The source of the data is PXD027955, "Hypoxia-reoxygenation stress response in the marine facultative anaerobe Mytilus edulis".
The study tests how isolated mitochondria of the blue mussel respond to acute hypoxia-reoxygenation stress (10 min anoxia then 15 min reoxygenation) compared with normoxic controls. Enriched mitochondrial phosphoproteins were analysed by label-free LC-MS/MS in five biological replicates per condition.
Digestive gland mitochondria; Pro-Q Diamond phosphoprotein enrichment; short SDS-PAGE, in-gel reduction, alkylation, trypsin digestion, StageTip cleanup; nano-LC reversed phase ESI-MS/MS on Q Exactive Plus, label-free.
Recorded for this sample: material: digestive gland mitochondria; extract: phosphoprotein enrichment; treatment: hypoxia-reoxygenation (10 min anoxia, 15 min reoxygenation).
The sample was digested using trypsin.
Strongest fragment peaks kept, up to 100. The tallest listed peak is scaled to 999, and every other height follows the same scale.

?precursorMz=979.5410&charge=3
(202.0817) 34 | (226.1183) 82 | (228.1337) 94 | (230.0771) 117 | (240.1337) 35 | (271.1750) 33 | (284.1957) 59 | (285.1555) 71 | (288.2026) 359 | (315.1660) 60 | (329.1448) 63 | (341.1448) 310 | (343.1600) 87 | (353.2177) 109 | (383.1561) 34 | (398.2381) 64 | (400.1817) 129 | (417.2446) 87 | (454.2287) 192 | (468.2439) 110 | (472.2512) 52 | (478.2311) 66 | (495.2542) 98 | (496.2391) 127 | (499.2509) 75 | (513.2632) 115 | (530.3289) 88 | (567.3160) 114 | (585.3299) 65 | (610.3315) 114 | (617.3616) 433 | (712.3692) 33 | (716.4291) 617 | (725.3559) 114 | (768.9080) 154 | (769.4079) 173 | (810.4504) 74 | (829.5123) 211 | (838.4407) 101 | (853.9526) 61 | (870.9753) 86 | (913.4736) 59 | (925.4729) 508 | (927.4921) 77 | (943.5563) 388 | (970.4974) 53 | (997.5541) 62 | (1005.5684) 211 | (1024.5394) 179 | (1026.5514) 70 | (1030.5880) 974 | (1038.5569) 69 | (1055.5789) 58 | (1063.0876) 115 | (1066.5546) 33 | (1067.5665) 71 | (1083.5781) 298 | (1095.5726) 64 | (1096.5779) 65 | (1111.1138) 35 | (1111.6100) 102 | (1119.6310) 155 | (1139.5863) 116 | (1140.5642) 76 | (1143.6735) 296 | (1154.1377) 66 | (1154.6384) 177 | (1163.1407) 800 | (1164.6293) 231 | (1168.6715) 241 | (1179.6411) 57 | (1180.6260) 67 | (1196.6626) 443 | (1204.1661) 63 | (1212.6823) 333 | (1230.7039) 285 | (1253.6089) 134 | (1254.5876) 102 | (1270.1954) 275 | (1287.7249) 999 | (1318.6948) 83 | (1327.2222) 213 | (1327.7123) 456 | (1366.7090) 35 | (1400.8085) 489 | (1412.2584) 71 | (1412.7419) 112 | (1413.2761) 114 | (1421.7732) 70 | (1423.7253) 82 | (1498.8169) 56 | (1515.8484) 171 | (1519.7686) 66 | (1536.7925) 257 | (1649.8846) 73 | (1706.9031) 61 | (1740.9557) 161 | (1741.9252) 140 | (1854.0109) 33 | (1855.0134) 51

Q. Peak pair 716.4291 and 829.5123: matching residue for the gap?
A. The two peaks differ by 113.0832; this matches leucine or isoleucine (L/I), residue mass 113.0841.

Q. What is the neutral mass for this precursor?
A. 2935.601 Da, the result of (m/z minus 1.00728) times 3.

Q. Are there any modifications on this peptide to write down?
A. The answer is no.

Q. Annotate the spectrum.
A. 288.2026 = y2 +LR; 417.2446 = y3 +E; 530.3289 = y4 +L; 617.3616 = y5 +S; 716.4291 = y6 +V; 829.5123 = y7 +L; 943.5563 = y8 +N; 1030.5880 = y9 +S; 1143.6735 = y10 +L; 1230.7039 = y11 +S; 1287.7249 = y12 +G; 1400.8085 = y13 +I; 1515.8484 = y14 +D; 1740.9557 = y16 +PQ; 870.9753 = y16 2+; 1854.0109 = y17 +L; 1005.5684 = y18 2+ +R; 1063.0876 = y19 2+ +D; 1119.6310 = y20 2+ +L; 1163.1407 = y21 2+ +S; 1212.6823 = y22 2+ +V; 1270.1954 = y23 2+ +D; 1327.2222 = y24 2+ +N; 1412.2584 = y26 2+ +GL; 284.1957 = b3 +LGL; 398.2381 = b4 +N; 513.2632 = b5 +D; 1083.5781 = b10; 1196.6626 = b11 +L; 1421.7732 = b13 +PQ; 1536.7925 = b14 +D; 768.9080 = b14 2+; 1649.8846 = b15 +I; 1706.9031 = b16 +G; 853.9526 = b16 2+; 271.1750 = y2-NH3; 1498.8169 = y14-NH3; 1154.1377 = y21-H2O 2+; 1154.6384 = y21-NH3 2+; 1318.6948 = y24-NH3 2+; 495.2542 = b5-H2O; 496.2391 = b5-NH3; 1066.5546 = b10-NH3; 1179.6411 = b11-NH3; 1519.7686 = b14-NH3; 1055.5789 = a10; 1168.6715 = a11; 202.0817 = int SN; 226.1183 = int PQ; 228.1337 = int LN; 230.0771 = int ND; 285.1555 = int GLN; 315.1660 = int LSN; 329.1448 = int NDV; 341.1448 = int PQD; 343.1600 = int LND; 400.1817 = int GLND; 454.2287 = int LPQD; 472.2512 = int SLDR; 769.4079 = b14 2+ isotope; 1327.7123 = y24 2+ isotope; 1855.0134 = y17 isotope

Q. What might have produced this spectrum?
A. LGLNDVSLDRLPQDIGSLSNLVSLELR
Estimated probability: 0.99

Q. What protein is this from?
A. SCRIB (MEDL_5101, A0A8S3Q6B9), residues 58 to 84; number of other genes with the same peptide: 1.

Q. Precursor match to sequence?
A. Expected m/z 979.5399; deviation +1.1 ppm.

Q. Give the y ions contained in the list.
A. y2, y3, y4, y5, y6, y7, y8, y9, y10, y11, y12, y13, y14, y16, y17, y18, y19, y20, y21, y22, y23, y24 and y26.

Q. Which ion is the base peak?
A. That's y12 at m/z 1287.7249, in other words the last 12 residues (GSLSNLVSLELR), charge 1+.